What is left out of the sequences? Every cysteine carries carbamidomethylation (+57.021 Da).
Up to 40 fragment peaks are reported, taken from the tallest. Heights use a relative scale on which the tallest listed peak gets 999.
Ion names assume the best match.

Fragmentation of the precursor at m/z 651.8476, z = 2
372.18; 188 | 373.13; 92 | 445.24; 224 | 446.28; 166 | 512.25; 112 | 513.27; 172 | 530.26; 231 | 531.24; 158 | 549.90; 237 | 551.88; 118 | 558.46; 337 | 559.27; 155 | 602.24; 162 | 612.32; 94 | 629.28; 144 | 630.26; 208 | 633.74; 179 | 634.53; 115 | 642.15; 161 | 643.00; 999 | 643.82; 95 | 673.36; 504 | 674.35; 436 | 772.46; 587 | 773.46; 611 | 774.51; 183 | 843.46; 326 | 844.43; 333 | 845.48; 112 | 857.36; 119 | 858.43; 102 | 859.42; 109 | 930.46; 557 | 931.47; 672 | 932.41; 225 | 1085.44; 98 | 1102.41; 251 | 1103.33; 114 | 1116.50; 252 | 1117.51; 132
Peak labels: 446.28 y4, 674.35 y6, 773.46 y7, 844.43 y8, 931.47 y9, 1116.50 y11, 602.24 y12++, 372.18 b4, 530.26 b6, 629.28 b7, 857.36 b9, 1085.44 b11, 512.25 b6-H2O, 513.27 b6-NH3, 612.32 b7-NH3, 643.00 prec-H2O++, 774.51 y7 M+1, 845.48 y8 M+1, 932.41 y9 M+1, 1117.51 y11 M+1
Candidate peptides:
* VSGQSAVDIN(+0.98)LAK (0.75)
* VSGQ(+0.98)SAVDINLAK (0.15)
Species: Eubacterium limosum

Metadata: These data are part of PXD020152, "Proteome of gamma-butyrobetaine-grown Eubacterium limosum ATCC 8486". The sample under study is from Eubacterium limosum. Experimental condition: strain: ATCC 8486; genome: CP019962.1; material: cells; treatment: gamma-butyrobetaine as growth substrate; dose: 50 mM; medium: defined anaerobic low salt medium. The proteins had been digested by trypsin. Instrument | Orbitrap Fusion. Fragments were measured at unit resolution, so match them within 0.5 m/z.